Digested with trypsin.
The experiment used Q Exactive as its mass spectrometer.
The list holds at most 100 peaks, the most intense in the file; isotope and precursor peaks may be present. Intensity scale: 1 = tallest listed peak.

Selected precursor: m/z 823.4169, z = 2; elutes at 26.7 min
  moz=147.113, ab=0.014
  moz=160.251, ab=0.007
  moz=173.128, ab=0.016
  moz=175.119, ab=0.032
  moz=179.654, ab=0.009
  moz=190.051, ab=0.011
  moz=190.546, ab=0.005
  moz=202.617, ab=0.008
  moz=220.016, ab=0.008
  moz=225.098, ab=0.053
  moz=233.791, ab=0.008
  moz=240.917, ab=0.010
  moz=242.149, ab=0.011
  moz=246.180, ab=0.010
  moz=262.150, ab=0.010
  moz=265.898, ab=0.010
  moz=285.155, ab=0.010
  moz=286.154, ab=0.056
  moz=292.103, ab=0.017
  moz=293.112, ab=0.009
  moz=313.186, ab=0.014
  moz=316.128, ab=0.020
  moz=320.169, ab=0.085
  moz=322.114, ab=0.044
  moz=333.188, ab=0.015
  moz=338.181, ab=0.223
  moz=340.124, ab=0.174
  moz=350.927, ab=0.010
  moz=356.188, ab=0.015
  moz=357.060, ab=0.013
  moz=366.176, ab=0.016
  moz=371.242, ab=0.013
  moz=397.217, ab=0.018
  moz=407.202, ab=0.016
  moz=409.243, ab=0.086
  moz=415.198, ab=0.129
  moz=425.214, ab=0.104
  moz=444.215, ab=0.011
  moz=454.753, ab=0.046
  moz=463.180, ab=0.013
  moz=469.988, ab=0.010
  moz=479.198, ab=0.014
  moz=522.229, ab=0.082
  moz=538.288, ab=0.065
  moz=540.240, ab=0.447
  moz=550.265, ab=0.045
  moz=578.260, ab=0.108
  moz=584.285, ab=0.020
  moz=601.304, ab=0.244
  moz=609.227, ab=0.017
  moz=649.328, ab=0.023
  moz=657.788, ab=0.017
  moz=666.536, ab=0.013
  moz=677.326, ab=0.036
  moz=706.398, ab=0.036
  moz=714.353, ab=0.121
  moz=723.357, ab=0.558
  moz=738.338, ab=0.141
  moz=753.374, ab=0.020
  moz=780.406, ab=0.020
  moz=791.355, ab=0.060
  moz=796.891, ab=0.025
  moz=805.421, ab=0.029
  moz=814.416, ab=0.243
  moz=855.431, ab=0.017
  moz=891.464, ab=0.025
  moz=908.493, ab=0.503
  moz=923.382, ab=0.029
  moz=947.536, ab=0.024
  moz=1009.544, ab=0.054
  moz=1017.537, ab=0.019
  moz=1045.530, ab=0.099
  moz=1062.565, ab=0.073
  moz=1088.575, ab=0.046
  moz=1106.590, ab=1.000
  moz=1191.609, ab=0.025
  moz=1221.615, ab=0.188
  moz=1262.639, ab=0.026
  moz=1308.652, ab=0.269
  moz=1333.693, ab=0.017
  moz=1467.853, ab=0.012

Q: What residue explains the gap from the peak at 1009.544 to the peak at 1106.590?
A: The gap comes to 97.046. The residue that fits is proline (P), residue mass 97.053.

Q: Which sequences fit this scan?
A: SIHSDPTPPLPGNASR, 0.99

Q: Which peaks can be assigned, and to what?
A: 173.128 (a2), 175.119 (y1), 225.098 (internal HS), 262.150 (y2), 320.169 (b3-H2O), 322.114 (internal HSD-H2O), 333.188 (y3), 338.181 (b3), 340.124 (internal HSD), 397.217 (y8-H2O++), 407.202 (b4-H2O), 409.243 (internal TPPL), 425.214 (b4), 454.753 (y9++), 522.229 (b5-H2O), 540.240 (b5), 601.304 (y6), 714.353 (y14-H2O++), 723.357 (y14++), 738.338 (b7), 814.416 (precursor-H2O++), 891.464 (y9-NH3), 908.493 (y9), 1009.544 (y10), 1017.537 (a10), 1045.530 (b10), 1088.575 (y11-H2O), 1106.590 (y11), 1221.615 (y12), 1308.652 (y13)

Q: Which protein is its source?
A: Serine/threonine-protein kinase RUNKEL (RUK, F4JY37), residues 209 to 224 (not unique: other genes encoding it, 1).

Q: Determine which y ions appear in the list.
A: y1, y2, y3, y6, y9, y10, y11, y12, y13 and y14.

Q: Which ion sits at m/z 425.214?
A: That peak, m/z 425.214, is b4: the first 4 residues (SIHS), charge 1+.